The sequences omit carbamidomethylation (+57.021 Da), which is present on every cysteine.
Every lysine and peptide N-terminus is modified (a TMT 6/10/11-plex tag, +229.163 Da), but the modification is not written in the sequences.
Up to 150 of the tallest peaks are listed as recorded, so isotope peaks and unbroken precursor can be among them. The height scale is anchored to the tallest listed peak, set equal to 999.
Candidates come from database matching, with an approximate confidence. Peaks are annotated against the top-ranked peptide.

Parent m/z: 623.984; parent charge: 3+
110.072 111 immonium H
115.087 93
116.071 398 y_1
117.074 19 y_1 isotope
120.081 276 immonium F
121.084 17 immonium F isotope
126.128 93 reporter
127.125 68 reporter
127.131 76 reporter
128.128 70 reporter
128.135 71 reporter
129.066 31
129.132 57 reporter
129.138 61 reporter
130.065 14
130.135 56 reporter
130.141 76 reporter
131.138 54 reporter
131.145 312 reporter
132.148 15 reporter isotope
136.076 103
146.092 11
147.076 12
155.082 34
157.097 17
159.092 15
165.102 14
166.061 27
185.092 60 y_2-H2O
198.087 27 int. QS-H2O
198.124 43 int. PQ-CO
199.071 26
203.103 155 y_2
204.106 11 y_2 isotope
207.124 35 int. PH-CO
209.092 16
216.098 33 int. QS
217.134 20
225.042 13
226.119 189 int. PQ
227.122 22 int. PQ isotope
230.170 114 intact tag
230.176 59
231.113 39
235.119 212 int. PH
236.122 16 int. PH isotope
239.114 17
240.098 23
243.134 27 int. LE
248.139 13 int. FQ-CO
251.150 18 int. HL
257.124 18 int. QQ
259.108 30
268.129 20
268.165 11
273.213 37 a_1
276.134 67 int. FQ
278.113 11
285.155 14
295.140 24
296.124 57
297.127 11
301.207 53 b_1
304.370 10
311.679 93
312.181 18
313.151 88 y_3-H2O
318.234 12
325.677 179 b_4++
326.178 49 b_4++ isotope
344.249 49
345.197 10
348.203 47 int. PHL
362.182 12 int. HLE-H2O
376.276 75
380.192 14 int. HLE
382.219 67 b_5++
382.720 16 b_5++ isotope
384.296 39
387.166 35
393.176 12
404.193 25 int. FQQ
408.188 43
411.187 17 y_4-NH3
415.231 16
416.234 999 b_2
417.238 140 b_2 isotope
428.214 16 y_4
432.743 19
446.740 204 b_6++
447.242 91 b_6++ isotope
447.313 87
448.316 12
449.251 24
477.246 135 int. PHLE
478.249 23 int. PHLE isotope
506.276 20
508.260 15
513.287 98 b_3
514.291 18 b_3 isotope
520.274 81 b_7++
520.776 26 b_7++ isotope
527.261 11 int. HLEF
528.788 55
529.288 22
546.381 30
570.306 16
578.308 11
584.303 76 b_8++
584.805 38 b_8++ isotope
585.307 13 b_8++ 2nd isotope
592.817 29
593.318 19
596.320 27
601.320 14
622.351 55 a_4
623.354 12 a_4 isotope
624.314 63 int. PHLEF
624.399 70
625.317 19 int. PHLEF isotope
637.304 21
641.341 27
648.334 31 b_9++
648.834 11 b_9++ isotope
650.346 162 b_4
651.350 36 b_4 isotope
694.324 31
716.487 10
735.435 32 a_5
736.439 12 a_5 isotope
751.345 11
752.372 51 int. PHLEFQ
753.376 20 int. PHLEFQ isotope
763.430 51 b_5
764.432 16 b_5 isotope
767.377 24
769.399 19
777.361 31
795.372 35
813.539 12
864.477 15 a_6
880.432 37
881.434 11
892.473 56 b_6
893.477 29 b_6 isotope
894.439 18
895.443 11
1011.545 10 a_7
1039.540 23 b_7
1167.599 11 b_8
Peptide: ADPHLEFQQFPQSP
Match confidence: 0.99
Modifications: only the fixed ones
Formula: C83[13C]4H125N20[15N]O25
Calculated monoisotopic mass: 1868.9260 Da
From protein: Proton-coupled folate transporter (SLC46A1, Q96NT5)
Taxon: Homo sapiens
Precursor neutral mass: 1868.930 Da

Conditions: Organism of origin: Homo sapiens. Proteins were digested with trypsin. Acquired on Q Exactive HF with HCD.